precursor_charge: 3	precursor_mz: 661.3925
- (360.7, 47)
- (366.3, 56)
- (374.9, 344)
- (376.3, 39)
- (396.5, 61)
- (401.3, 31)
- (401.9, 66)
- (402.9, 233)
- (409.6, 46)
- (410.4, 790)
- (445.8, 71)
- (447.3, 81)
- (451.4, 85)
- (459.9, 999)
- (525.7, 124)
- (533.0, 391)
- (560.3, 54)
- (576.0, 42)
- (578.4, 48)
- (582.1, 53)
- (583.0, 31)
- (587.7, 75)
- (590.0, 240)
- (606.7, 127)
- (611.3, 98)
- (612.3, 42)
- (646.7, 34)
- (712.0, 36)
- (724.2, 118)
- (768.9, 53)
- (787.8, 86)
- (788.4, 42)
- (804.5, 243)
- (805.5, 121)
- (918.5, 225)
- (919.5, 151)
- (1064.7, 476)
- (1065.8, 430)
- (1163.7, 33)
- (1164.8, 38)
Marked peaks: [(376.3, "y1 +K[+229.1629]"), (447.3, "y2 +A"), (560.3, "y3 +L"), (804.5, "y5 +PF"), (402.9, "y5^2"), (1064.7, "y7 +PY"), (533.0, "y7^2"), (1163.7, "y8 +V"), (611.3, "b4"), (374.9, "b5^2 +H"), (410.4, "b6^2 +A"), (918.5, "b7 +V"), (459.9, "b7^2"), (590.0, "b9^2 +PY"), (712.0, "b11^2 +PF"), (768.9, "b12^2 +L"), (612.3, "b4+i"), (805.5, "y5+i"), (919.5, "b7+i")]
Peptide candidates:
#1 [+229.1629]-GIPNHAVPYPFLAK[+229.1629], probability 0.99
Chemical formula: C90[13C]8H150N20[15N]2O21
Precursor error: +0.1 ppm
Matched intensity: 73%
Cleavages seen: 8 of 13
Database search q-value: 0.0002
Protein: dihydropyrimidine dehydrogenase (NADP(+)) (PAPYR_7651, A0ABQ8UI72)
Location: 970-983
Organism: Paratrimastix pyriformis

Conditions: The sample was taken from Paratrimastix pyriformis. Sample conditions: material: cells; tmt channels: differential centrifugation subcellular fractions (LOPIT). The digest was prepared with trypsin. Instrument = Orbitrap Fusion; fragmentation = CID. Low-resolution MS/MS; allow 0.5 m/z on fragment masses.